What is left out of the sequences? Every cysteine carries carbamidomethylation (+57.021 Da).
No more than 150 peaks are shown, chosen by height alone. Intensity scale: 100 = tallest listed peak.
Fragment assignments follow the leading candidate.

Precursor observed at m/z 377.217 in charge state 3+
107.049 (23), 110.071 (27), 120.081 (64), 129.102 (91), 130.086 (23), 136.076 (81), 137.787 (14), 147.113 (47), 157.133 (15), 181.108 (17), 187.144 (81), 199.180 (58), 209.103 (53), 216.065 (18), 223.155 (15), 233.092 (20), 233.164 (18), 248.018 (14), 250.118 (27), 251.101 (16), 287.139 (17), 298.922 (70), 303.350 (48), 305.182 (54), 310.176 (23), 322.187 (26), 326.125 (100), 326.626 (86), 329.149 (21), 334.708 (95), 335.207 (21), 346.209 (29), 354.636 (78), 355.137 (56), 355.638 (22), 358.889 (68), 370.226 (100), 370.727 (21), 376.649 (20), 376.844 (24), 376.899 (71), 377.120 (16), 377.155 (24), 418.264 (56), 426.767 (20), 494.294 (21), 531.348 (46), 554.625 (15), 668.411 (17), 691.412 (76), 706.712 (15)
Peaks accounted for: 147.11 y1 +K, 305.18 y3 +SA, 418.26 y4 +L, 531.35 y5 +I, 668.41 y6 +H, 334.71 y6²⁺, 370.23 y7²⁺ +A, 426.77 y8²⁺ +I, 129.10 y1-H2O, 130.09 y1-NH3, 250.12 a2, 322.19 internal IAH, 110.07 imm. H, 136.08 imm. Y, 335.21 y6²⁺ isotope, 370.73 y7²⁺ isotope
Top hit: NYIAHILSAK (firm)
Mods: none; Elemental formula: C52H84N14O14; Explained intensity: 36%; Bond coverage: 7 of 9

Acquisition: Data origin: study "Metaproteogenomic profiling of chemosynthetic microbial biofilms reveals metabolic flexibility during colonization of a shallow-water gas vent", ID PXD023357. Conditions of this sample: organism: microbial mat metagenome (Epsilon- and Gammaproteobacteria); material: filamentous microbial biofilm; setting: shallow-water marine gas vent, about 3 m depth; extract: total protein, Laemmli buffer and urea, in-gel trypsin digest; method: label-free nanoLC-MS/MS, C18, Q Exactive HF, data-dependent acquisition. The digesting enzyme was trypsin.